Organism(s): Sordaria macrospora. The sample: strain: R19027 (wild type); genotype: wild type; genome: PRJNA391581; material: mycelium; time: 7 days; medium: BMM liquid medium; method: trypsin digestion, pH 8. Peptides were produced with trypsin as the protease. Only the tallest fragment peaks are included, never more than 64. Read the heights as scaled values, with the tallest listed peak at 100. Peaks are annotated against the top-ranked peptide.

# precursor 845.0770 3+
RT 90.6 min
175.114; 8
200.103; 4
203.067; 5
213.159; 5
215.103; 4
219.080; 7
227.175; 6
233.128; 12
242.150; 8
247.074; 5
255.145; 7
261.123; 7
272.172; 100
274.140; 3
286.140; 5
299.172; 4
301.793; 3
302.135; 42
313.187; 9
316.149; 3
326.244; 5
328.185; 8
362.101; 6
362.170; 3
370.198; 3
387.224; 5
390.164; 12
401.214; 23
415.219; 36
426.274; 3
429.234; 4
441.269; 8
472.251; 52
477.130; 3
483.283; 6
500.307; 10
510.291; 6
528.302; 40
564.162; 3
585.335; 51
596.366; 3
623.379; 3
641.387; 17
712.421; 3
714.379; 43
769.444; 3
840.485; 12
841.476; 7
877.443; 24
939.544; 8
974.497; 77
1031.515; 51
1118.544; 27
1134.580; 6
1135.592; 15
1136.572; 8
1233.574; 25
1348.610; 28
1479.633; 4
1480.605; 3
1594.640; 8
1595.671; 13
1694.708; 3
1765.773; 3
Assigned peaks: 272.172 (y2), 974.497 (y8), 472.251 (y4), 585.335 (y5), 1031.515 (y9), 714.379 (y6), 302.135 (b3), 528.302 (b5), 415.219 (b4), 1348.610 (y12), 1118.544 (y10), 1233.574 (y11), 877.443 (y7), 401.214 (y3), 641.387 (b6), 233.128 (int(PY-CO)), 840.485 (b8), 390.164 (int(PYE)), 500.307 (a5), 313.187 (int(LQA)), 328.185 (int(DVL)), 939.544 (b9), 441.269 (int(DVLL)), 242.150 (int(LQ)), 261.123 (int(PY)), 255.145 (y2-NH3), 219.080 (int(DM-CO)), 227.175 (int(LL)), 362.101 (int(DMD)), 510.291 (b5-H2O), 286.140 (int(AVD)), 203.067 (b2), 247.074 (int(DM)), 326.244 (int(VLL)), 387.224 (a4), 213.159 (int(VL)), 215.103 (int(DV)), 200.103 (int(QA)), 299.172 (int(QAV)), 1479.633 (y13), 769.444 (b7), 623.379 (b6-H2O), 426.274 (int(LLQA)), 477.130 (int(DMDD)), 274.140 (a3)
Best hit: SDVLLLQAVDMDDSGPYEIAEPR
Match probability: 99%
Mass error: +1.5 ppm; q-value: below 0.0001; Species: Sordaria macrospora; Order taken from the database: S1-D2, P22-R23